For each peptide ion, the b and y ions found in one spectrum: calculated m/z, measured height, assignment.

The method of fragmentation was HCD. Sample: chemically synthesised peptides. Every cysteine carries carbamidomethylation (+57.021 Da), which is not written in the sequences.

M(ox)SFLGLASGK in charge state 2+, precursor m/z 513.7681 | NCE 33
- 147.11 | 220 (y1)
- 204.13 | 150 (y2)
- 235.07 | 490 (b2)
- 291.17 | 350 (y3)
- 362.20 | 280 (y4)
- 382.14 | 490 (b3)
- 475.29 | 130 (y5)
- 495.23 | 20 (b4)
- 532.31 | 999 (y6)
- 552.25 | 20 (b5)
- 645.39 | 719 (y7)
- 792.46 | 370 (y8)
- 879.49 | 210 (y9)

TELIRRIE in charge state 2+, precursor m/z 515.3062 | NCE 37
- 148.06 | 92 (y1)
- 231.10 | 999 (b2)
- 261.14 | 57 (y2)
- 287.18 | 11 (y4++)
- 343.72 | 46 (y5++)
- 344.18 | 195 (b3)
- 385.24 | 471 (b6++)
- 400.26 | 700 (y6++)
- 417.25 | 207 (y3)
- 441.78 | 92 (b7++)
- 457.27 | 11 (b4)
- 464.78 | 115 (y7++)
- 573.35 | 34 (y4)
- 613.37 | 57 (b5)
- 686.43 | 23 (y5)
- 799.51 | 46 (y6)

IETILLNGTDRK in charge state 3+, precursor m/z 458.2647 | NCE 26
- 147.11 | 163 (y1)
- 243.13 | 245 (b2)
- 303.21 | 61 (y2)
- 344.18 | 92 (b3)
- 345.68 | 31 (y6++)
- 402.22 | 71 (y7++)
- 457.27 | 41 (b4)
- 458.76 | 999 (y8++)
- 515.31 | 122 (y9++)
- 565.83 | 734 (y10++)
- 576.31 | 173 (y5)
- 630.35 | 398 (y11++)
- 690.35 | 326 (y6)
- 803.44 | 316 (y7)
- 916.52 | 204 (y8)

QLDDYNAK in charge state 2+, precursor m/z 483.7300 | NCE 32
- 147.11 | 320 (y1)
- 218.15 | 435 (y2)
- 332.19 | 371 (y3)
- 495.26 | 563 (y4)
- 610.28 | 423 (y5)
- 725.31 | 999 (y6)
- 838.39 | 128 (y7)

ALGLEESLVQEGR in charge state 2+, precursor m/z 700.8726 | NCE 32
- 175.12 | 60 (y1)
- 185.13 | 370 (b2)
- 232.14 | 240 (y2)
- 242.15 | 809 (b3)
- 355.23 | 90 (b4)
- 361.18 | 170 (y3)
- 484.28 | 60 (b5)
- 489.24 | 440 (y4)
- 580.30 | 40 (y10++)
- 588.31 | 490 (y5)
- 613.32 | 10 (b6)
- 700.35 | 40 (b7)
- 701.39 | 350 (y6)
- 788.43 | 749 (y7)
- 917.47 | 759 (y8)
- 1046.51 | 999 (y9)
- 1159.60 | 110 (y10)
- 1216.62 | 559 (y11)

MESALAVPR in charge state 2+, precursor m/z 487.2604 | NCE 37
- 175.12 | 350 (y1)
- 261.09 | 280 (b2)
- 272.17 | 280 (y2)
- 278.18 | 20 (y5++)
- 348.12 | 100 (b3)
- 371.24 | 130 (y3)
- 442.28 | 470 (y4)
- 555.36 | 350 (y5)
- 626.40 | 210 (y6)
- 713.43 | 999 (y7)
- 842.47 | 280 (y8)

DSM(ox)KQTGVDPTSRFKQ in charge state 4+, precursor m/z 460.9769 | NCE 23
- 147.08 | 100 (y1)
- 203.07 | 100 (b2)
- 288.50 | 40 (y7+++)
- 303.63 | 50 (b5++)
- 326.84 | 30 (y8+++)
- 350.10 | 30 (b3)
- 354.16 | 100 (b6++)
- 359.86 | 30 (y9+++)
- 382.67 | 70 (b7++)
- 383.71 | 10 (y6++)
- 412.55 | 60 (y11+++)
- 432.24 | 999 (y7++)
- 455.24 | 10 (y12+++)
- 478.20 | 40 (b4)
- 489.75 | 599 (y8++)
- 497.94 | 90 (y13+++)
- 539.29 | 260 (y9++)
- 546.95 | 310 (y14+++)
- 565.61 | 10 (b15+++)
- 567.80 | 519 (y10++)
- 575.96 | 70 (y15+++)
- 606.26 | 50 (b5)
- 618.32 | 230 (y11++)
- 632.28 | 20 (b12++)
- 665.37 | 20 (y5)
- 707.30 | 10 (b6)
- 764.32 | 70 (b7)
- 863.47 | 30 (y7)

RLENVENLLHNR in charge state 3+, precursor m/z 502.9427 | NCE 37
- 175.12 | 549 (y1)
- 213.61 | 200 (y3++)
- 270.16 | 60 (y4++)
- 270.19 | 70 (b2)
- 289.16 | 210 (y2)
- 306.68 | 40 (b5++)
- 399.24 | 280 (b3)
- 426.22 | 739 (y3)
- 513.28 | 999 (b4)
- 539.30 | 599 (y4)
- 612.35 | 490 (b5)
- 652.39 | 150 (y5)
- 741.39 | 390 (b6)
- 766.43 | 270 (y6)
- 855.43 | 500 (b7)
- 895.47 | 70 (y7)
- 968.52 | 100 (b8)
- 1081.60 | 30 (b9)